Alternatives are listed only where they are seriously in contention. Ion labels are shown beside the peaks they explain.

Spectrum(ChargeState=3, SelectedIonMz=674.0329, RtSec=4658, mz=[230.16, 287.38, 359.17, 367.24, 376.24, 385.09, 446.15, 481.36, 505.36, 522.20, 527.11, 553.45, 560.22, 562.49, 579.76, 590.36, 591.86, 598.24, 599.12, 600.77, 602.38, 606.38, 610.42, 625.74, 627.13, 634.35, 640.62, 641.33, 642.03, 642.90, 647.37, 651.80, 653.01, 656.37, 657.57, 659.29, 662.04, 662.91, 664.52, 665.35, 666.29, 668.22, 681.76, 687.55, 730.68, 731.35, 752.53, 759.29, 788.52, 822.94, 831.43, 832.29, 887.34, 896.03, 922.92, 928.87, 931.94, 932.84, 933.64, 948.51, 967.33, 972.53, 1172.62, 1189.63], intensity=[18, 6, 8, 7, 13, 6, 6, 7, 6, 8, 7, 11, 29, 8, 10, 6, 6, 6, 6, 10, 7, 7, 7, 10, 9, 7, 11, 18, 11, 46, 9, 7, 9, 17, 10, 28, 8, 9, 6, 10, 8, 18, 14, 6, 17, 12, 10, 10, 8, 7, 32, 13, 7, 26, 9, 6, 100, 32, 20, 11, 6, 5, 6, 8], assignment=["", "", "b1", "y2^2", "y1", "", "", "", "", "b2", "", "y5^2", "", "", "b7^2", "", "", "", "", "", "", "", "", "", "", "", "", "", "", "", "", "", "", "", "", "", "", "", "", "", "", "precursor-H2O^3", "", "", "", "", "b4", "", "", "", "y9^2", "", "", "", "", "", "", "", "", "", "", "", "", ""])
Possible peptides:
1) [+229.1629]-EYTEYNEEK[+229.1629]K[+229.1629] (confidence 90%)
Mods: a TMT 6/10/11-plex tag on the N-terminus, a TMT 6/10/11-plex tag on K9 and a TMT 6/10/11-plex tag on K10
Elemental formula: C82[13C]12H145N16[15N]3O29
Theoretical neutral mass: 2019.0769 Da
Matched intensity: 14%
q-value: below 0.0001
Protein match: STAM-binding protein (STAMBP, O95630)
Residues: 117-126
Taxon: Homo sapiens
Order not fixed by the main ion series: T3-E4, N6-E7

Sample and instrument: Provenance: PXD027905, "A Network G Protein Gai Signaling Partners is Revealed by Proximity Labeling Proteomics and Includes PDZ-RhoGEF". The analysed material came from Homo sapiens. Peptides were produced with trypsin as the protease. The measurements used Orbitrap Fusion as the mass spectrometer and CID for fragmentation. The fragment scans are low resolution (about ±0.5 m/z).